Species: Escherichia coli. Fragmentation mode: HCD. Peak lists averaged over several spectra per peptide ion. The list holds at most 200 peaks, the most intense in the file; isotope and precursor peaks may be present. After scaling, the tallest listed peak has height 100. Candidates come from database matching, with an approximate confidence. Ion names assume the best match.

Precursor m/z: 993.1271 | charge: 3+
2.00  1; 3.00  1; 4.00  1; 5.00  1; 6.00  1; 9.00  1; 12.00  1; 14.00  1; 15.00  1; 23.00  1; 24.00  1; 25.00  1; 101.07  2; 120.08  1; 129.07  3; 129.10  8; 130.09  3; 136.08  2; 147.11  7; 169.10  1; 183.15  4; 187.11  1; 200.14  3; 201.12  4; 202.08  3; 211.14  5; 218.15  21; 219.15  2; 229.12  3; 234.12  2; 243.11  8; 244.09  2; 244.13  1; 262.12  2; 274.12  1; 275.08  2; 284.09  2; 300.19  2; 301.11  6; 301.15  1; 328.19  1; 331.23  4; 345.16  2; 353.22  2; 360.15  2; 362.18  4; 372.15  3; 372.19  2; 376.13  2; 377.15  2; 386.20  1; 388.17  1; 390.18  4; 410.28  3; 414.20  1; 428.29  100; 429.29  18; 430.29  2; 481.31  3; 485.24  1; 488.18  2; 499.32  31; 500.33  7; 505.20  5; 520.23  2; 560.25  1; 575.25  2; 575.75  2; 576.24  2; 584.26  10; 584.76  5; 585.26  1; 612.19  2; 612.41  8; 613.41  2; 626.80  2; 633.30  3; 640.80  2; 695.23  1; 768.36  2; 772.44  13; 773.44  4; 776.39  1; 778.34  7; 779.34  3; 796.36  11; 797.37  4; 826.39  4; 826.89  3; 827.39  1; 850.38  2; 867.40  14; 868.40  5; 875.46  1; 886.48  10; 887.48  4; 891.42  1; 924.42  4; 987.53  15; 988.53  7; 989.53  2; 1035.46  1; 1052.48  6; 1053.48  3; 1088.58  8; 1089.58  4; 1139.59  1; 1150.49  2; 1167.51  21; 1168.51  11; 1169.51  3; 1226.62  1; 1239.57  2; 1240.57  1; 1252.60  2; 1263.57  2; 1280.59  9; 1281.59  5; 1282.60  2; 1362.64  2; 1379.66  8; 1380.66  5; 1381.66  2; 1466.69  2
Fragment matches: 147.11 is y1 | 218.15 is y2 | 331.23 is y3 | 428.29 is y4 | 499.32 is y5 | 612.41 is y6 | 772.44 is y7 | 886.48 is y8 | 987.53 is y9 | 1088.58 is y10 | 1239.57 is y11 | 129.07 is b2 | 243.11 is b3 | 390.18 is b4 | 505.20 is b5 | 633.30 is b6 | 796.36 is b7 | 867.40 is b8 | 924.42 is b9 | 1052.48 is b10 | 1167.51 is b11 | 584.26 is b11++ | 1280.59 is b12 | 640.80 is b12++ | 1379.66 is b13 | 1466.69 is b14 | 826.39 is b16++ | 129.10 is y1-H2O | 130.09 is y1-NH3 | 200.14 is y2-H2O | 201.12 is y2-NH3 | 410.28 is y4-H2O | 488.18 is b5-NH3 | 850.38 is b8-NH3 | 1035.46 is b10-NH3 | 1150.49 is b11-NH3 | 575.25 is b11-H2O++ | 575.75 is b11-NH3++ | 1263.57 is b12-NH3 | 1362.64 is b13-NH3 | 101.07 is a2 | 362.18 is a4 | 768.36 is a7 | 1252.60 is a12 | 169.10 is internal-AP | 183.15 is internal-PL-CO | 187.11 is internal-VS | 202.08 is internal-SN | 211.14 is internal-PL | 229.12 is internal-DI | 234.12 is internal-NF-CO | 244.09 is internal-QD | 244.13 is internal-DK | 262.12 is internal-NF | 274.12 is internal-C[Carbamidomethyl]L | 275.08 is internal-NC[Carbamidomethyl] | 300.19 is internal-IVS | 301.11 is internal-GQD | 301.15 is internal-VSN | 328.19 is internal-DIV | 345.16 is internal-C[Carbamidomethyl]LA | 353.22 is internal-APLA | 360.15 is internal-SNAS | 372.15 is internal-AGQD | 372.19 is internal-VSNA | 376.13 is internal-TNC[Carbamidomethyl] | 377.15 is internal-NFD | 388.17 is internal-NC[Carbamidomethyl]L | 414.20 is internal-GQDI | 120.08 is immonium F | 136.08 is immonium Y | 219.15 is y2 iso1 | 429.29 is y4 iso1 | 430.29 is y4 iso2 | 500.33 is y5 iso1 | 576.24 is b11-NH3++ iso1 | 584.76 is b11++ iso1 | 585.26 is b11++ iso2 | 613.41 is y6 iso1 | 773.44 is y7 iso1 | 797.37 is b7 iso1 | 826.89 is b16++ iso1 | 827.39 is b16++ iso2 | 868.40 is b8 iso1 | 887.48 is y8 iso1 | 988.53 is y9 iso1 | 989.53 is y9 iso2 | 1053.48 is b10 iso1 | 1089.58 is y10 iso1 | 1168.51 is b11 iso1 | 1169.51 is b11 iso2 | 1240.57 is y11 iso1 | 1281.59 is b12 iso1 | 1282.60 is b12 iso2 | 1380.66 is b13 iso1 | 1381.66 is b13 iso2
Shortlist:
* GANFDKYAGQDIVSNASC[Trioxidation]TTNC[Carbamidomethyl]LAPLAK - 99%
Intensity explained: 94%
Organism: Escherichia coli
Stretches of unproven order: G1-A2, N15-A16